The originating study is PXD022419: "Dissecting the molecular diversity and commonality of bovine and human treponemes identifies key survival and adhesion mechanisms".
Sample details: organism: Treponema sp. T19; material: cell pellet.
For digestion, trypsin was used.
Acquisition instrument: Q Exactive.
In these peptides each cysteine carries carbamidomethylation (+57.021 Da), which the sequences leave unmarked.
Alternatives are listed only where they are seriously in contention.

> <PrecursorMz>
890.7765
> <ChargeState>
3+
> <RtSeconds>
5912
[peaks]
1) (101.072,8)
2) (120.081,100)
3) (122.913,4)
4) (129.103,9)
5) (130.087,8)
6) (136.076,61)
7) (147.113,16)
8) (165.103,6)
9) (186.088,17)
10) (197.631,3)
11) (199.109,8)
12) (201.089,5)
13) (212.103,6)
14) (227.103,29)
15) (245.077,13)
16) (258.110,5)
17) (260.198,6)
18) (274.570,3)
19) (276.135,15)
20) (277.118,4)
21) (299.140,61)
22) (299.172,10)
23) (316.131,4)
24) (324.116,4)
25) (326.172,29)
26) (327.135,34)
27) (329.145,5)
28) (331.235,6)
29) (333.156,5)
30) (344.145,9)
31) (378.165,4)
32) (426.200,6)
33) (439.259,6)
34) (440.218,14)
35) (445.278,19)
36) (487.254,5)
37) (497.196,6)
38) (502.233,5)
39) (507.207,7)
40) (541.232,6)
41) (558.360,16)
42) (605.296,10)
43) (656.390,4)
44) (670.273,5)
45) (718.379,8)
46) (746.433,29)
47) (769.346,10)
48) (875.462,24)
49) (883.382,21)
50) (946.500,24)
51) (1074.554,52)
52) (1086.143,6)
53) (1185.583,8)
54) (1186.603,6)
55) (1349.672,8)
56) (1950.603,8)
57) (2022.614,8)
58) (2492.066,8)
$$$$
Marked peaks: 147.113 (y(1) +K); 260.198 (y(2) +L); 331.235 (y(3) +A); 445.278 (y(4) +N); 558.360 (y(5) +L); 746.433 (y(7) +GM); 875.462 (y(8) +E); 946.500 (y(9) +A); 1074.554 (y(11) +GA); 1349.672 (y(13) +FQ); 327.135 (b(2) +YY); 426.200 (b(3) +V); 541.232 (b(4) +D); 670.273 (b(5) +E); 769.346 (b(6) +V); 883.382 (b(7) +N); 129.103 (y(1)-H2O); 130.087 (y(1)-NH3); 1185.583 (y(12)-NH3); 299.140 (a(2)); 186.088 (int(QG)); 199.109 (int(PE-CO)); 201.089 (int(AE)); 212.103 (int(NP)); 227.103 (int(PE)); 245.077 (int(DE)); 258.110 (int(AEG)); 276.135 (int(FQ)); 299.172 (int(LNA)); 326.172 (int(PEV)); 329.145 (int(GAAE)); 333.156 (int(FQG)); 344.145 (int(VDE)); 378.165 (int(YVD)); 439.259 (int(PEVL)); 440.218 (int(EVNP)); 507.207 (int(YVDE)); 101.072 (imm. Q); 120.081 (imm. F); 136.076 (imm. Y)
Matches:
#1 YYVDEVNPEVLFQGAAEGMLNALK (99%)
Modified residues: none; Calculated mass: 2669.3047 Da; Error: +1.1 ppm; Matched intensity: 87%; Bonds covered: 16 of 23; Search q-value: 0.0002; Precursor neutral mass: 2669.308 Da